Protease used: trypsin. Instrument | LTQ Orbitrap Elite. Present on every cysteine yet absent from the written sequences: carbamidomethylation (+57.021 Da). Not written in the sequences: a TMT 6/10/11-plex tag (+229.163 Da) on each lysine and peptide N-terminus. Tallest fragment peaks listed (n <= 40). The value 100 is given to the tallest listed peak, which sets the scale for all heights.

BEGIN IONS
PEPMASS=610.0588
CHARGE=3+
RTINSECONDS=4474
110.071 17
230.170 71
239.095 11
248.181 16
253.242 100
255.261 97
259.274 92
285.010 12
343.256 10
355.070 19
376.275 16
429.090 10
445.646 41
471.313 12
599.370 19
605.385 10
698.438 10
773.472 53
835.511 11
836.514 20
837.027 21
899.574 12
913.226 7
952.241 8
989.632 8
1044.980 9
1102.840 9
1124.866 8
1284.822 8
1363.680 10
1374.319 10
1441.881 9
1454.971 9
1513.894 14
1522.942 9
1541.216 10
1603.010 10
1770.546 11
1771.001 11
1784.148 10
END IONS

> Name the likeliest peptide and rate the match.
IQQVKPATQK, probability 0.99

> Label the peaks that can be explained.
376.275 -> y1, 605.385 -> y3, 773.472 -> y5, 343.256 -> b1, 471.313 -> b2, 599.370 -> b3, 698.438 -> b4, 230.170 -> whole tag

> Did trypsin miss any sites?
None were missed.

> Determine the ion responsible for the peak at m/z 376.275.
m/z 376.275 is y1: the last residue (K), charge 1+.

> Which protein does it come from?
Tudor domain-containing protein 3 (MGAL_10B080317, A0A8B6H2K8), residues 187 to 196.

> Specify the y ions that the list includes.
y1, y3 and y5.